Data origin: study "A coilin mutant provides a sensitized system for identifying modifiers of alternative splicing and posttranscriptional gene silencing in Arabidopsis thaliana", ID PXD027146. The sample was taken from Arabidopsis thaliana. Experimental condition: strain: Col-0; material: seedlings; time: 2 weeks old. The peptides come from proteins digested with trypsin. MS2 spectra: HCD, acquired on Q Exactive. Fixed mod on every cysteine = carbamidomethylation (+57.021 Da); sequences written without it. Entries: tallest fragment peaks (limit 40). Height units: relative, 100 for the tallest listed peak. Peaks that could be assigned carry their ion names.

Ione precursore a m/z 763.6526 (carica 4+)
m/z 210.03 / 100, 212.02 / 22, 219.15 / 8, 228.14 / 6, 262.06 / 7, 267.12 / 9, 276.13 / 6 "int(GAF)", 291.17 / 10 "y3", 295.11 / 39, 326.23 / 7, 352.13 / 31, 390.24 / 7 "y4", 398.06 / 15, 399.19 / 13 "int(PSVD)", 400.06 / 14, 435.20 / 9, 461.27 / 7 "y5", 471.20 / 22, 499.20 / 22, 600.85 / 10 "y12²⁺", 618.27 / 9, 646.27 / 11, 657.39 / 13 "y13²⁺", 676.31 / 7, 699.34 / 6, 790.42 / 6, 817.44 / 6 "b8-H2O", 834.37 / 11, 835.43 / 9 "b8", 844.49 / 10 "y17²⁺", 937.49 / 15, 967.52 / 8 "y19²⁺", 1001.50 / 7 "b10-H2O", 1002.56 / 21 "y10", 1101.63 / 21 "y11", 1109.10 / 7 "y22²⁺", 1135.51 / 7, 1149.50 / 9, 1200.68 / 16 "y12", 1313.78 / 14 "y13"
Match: GKNLASYTPSVDMGAFVIVVNAEKVAVSGK
Estimated probability: 0.90
Modified residues: none
Calculated mass: 3050.6111 Da
Backbone bonds with an ion: 10 of 29
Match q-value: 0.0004
Observed mass: 3050.581 Da
Order taken from the database: G1-T8, P9-V11, D12-M13, G14-V17, N21-V25, S28-K30